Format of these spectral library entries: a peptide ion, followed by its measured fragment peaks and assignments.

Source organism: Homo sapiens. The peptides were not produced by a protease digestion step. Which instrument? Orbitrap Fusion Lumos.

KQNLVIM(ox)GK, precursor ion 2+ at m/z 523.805
129.10 152 y1-H2O
147.11 10 y1
204.13 23 y2
226.15 16
239.15 15 b2-H2O
240.13 24 b2-NH3
287.17 12 y3-CH4SO
351.17 33 y3
400.25 13 y4-CH4SO
464.25 36 y4
563.32 36 y5
583.36 21 b5
585.38 12
676.41 24 y6
696.44 26 b6
726.45 39 y7-CH4SO
779.48 10 b7-CH4SO
790.45 107 y7
837.48 12
843.47 12 b7
854.51 46 y8-CH4SO
900.50 34 b8
901.48 33 y8-NH3
909.59 13
918.51 112 y8
947.56 11
965.57 63
982.60 286
1011.56 26
1029.58 156
1046.60 999 p
Confidence: high

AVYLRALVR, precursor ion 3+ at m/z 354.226
104.07 208
109.87 10
110.07 20
111.78 11
114.69 10
116.07 17
118.63 12
120.08 76
121.98 14
122.08 72
122.45 10
125.62 11
129.10 77
136.08 156 imm Y
136.63 14
143.04 15
143.12 209 a2
155.38 16
158.09 21 y1-NH3
165.29 14
171.11 26 b2
173.13 15
175.12 91 y1
175.31 15
178.15 21
187.07 19
191.52 17
230.09 18
238.08 22
249.16 49
250.06 22
254.15 27
261.68 18
262.08 26
273.92 27
275.99 48
302.49 21
302.70 24
307.71 34 y5++
316.22 20
319.14 29
338.37 21
370.71 24
371.27 22
387.27 24 y3
400.16 22
437.27 54 y7-NH3++
458.31 76 y4
597.38 52 y5-NH3
617.38 69
687.10 28
688.45 50
710.47 97 y6-NH3
716.45 34
727.49 128 y6
740.41 37
890.55 999 y7
916.45 31
989.62 296 y8
1026.45 36
1033.29 38
Confidence: high

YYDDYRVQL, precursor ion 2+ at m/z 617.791
112.87 13
114.89 12
122.08 12
126.23 11
132.10 20 y1
136.08 597 imm Y
149.03 19
149.05 30
149.07 34
149.08 19
149.10 14
149.15 17
192.83 16
212.31 16
217.58 15
229.47 16
242.15 24 y2-H2O
299.14 440 a2
327.13 97 b2
367.80 19
423.91 22
489.14 35
499.16 37
501.13 22
501.18 41
515.33 46 y4
517.13 76
517.17 40
526.19 22
545.16 102
547.18 43
549.27 25
563.18 40
565.15 43
565.19 38
600.16 29
601.02 29
664.81 35
678.39 229 y5
758.39 27
777.35 66
793.42 232 y6
877.34 34
891.42 46 y7-NH3
908.45 999 y7
940.42 46
947.42 29
1071.51 486 y8
1166.72 37
Confidence: high